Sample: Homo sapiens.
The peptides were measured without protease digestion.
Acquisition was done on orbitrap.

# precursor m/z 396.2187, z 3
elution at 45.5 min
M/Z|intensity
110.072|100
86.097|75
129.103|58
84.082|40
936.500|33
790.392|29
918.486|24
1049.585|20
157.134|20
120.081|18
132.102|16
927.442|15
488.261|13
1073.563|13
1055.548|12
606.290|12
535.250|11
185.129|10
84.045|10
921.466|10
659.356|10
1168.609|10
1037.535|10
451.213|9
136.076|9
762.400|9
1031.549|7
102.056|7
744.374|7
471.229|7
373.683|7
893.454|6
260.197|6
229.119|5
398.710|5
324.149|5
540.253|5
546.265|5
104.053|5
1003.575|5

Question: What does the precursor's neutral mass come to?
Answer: In daltons, 1185.634, from (m/z − 1.00728) × 3.

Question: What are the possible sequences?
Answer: HPYREIMKL
Certainty: 98%

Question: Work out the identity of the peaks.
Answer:
m/z 132.102: y1
m/z 260.197: y2
m/z 1049.585: y8
m/z 398.710: b6++
m/z 1055.548: b8
m/z 1037.535: b8-H2O
m/z 546.265: internal PYRE
m/z 659.356: internal PYREI
m/z 790.392: internal PYREIM
m/z 84.045: E-H2O immonium
m/z 84.082: K-NH3 immonium
m/z 86.097: L/I immonium
m/z 102.056: E immonium
m/z 104.053: M immonium
m/z 110.072: H immonium
m/z 136.076: Y immonium

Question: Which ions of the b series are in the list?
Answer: b6 and b8.

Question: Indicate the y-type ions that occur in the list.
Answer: y1, y2 and y8.

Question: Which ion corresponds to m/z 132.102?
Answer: Peak m/z 132.102 -> y1: the last residue (L), charge 1+.